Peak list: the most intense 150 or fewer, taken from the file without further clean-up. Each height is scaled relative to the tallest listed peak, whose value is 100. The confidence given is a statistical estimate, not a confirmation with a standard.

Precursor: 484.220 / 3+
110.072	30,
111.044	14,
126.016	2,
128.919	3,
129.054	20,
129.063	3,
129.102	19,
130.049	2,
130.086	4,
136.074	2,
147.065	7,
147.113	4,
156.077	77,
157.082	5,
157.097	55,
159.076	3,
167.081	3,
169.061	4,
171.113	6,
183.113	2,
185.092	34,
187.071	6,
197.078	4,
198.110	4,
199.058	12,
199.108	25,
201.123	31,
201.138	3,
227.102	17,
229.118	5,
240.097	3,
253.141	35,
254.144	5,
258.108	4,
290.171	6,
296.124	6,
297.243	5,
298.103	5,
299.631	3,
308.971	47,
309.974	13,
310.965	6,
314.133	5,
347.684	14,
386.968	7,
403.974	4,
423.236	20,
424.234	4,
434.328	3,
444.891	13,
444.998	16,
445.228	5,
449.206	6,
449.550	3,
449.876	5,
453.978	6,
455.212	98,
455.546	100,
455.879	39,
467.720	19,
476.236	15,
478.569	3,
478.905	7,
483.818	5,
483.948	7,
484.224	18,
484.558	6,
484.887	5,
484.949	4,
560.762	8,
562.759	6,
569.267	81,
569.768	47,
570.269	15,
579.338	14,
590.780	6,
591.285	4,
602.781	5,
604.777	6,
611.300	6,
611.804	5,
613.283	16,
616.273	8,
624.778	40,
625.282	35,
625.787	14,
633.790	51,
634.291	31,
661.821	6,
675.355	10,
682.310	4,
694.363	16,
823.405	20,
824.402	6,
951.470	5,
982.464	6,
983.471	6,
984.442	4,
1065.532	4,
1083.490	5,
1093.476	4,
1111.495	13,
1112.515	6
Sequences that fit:
1. SPEGEQEDRPGLH [90%]
Elemental formula: C59H91N19O24 | Intensity explained: 67% | From protein: Lymphocyte-specific protein 1 (LSP1, P33241) | Residues: 111-123 | Observed mass: 1449.638 Da | Order not shown by the fragments: G4-E5, P10-L12
Annotation:
mz,ion
110.072,imm H
156.077,y1
157.097,a2
159.076,EG-CO internal
167.081,b2-H2O
169.061,EG-H2O internal
171.113,GL internal
185.092,b2
187.071,EG internal
199.108,PE-CO internal
227.102,PE internal
240.097,EQ-H2O internal
258.108,EQ internal
290.171,y5++
296.124,b3-H2O
314.133,b3
347.684,y6++
423.236,y4
455.212,y12+++
455.546,y12+++ isotope
455.879,y12+++ 2nd isotope
467.720,y8-NH3++
476.236,y8++
484.224,parent+++
484.558,parent+++ isotope
569.267,y10++
569.768,y10++ isotope
570.269,y10++ 2nd isotope
579.338,y5
624.778,y11-H2O++
625.282,y11-H2O++ isotope
625.787,y11-H2O++ 2nd isotope
633.790,y11++
634.291,y11++ isotope
682.310,y12++
694.363,y6
823.405,y7
824.402,y7 isotope
951.470,y8

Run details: The sample was obtained from Homo sapiens. Peptides were fragmented with HCD.